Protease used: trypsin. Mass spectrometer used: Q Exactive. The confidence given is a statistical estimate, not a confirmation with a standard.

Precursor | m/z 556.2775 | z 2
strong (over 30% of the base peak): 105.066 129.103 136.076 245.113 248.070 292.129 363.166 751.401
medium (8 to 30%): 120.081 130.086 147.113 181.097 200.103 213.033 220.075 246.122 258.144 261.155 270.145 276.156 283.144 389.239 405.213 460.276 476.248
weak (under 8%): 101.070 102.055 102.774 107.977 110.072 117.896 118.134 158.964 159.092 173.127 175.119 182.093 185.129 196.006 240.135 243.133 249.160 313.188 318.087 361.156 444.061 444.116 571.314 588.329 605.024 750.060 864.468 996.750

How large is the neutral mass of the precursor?
1110.540 Da, which is the difference m/z − 1.00728 multiplied by 2.

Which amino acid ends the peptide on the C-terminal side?
Lysine, i.e. K.

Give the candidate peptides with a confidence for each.
SC(+57.02)IYQAIEK (confident, 99%)

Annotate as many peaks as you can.
Imm-Q = 101.07, Imm-E = 102.06, y1-H2O = 129.10, y1-NH3 = 130.09, Imm-Y = 136.08, y1 = 147.11, a2 = 220.08, b2 = 248.07, y2-H2O = 258.14, y2 = 276.16, QAI internal = 313.19, b3 = 361.16, YQA internal = 363.17, y3 = 389.24, IYQ internal = 405.21, y4 = 460.28, IYQA internal = 476.25, y5-NH3 = 571.31, y5 = 588.33, y6 = 751.40

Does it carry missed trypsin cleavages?
Zero missed sites.

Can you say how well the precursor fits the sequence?
The theoretical m/z is 556.2762, which gives an error of +2.2 ppm.

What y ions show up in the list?
y1, y2, y3, y4, y5 and y6.

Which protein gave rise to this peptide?
Putative threonine synthase (TPHV1_500040, A0A0B7H109, Treponema phagedenis), residues 335 to 343 (shared; other genes: 1).